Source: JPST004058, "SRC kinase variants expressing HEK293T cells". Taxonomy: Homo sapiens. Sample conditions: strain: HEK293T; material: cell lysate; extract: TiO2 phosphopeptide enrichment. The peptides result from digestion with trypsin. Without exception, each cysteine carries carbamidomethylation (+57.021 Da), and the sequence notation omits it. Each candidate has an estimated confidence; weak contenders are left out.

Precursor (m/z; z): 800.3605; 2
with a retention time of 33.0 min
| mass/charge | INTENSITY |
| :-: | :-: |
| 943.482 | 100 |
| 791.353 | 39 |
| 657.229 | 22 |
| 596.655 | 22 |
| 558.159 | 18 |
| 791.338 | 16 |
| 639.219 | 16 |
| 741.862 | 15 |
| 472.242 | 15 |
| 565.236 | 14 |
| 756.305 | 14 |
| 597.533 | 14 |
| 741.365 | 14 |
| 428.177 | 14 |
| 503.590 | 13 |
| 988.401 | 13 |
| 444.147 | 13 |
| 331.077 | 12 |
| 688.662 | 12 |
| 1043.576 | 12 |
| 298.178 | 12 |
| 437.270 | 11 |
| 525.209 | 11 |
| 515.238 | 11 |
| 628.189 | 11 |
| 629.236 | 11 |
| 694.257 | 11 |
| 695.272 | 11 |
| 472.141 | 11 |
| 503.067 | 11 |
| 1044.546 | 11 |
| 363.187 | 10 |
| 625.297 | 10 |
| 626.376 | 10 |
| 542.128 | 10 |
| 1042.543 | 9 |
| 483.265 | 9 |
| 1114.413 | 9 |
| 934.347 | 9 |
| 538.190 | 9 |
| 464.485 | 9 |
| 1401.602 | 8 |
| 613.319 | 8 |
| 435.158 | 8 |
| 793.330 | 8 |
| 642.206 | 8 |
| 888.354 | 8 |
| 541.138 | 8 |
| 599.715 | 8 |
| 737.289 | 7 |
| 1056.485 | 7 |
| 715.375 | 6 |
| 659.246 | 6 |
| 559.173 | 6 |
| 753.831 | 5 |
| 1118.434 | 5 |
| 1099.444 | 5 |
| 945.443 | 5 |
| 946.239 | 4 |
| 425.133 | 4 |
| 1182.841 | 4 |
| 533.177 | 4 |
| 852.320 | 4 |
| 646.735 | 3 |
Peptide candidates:
1. QADY(ph)VPSDQDLLR, 60%
Neutral mass: 1598.706 Da
What each peak is: 428.18 internal PSDQ | 472.24 y8²⁺ | 541.14 b4-NH3 | 558.16 b4 | 629.24 a5 | 639.22 b5-H2O | 657.23 b5 | 791.35 parent-H2O²⁺ | 943.48 y8 | 1042.54 y9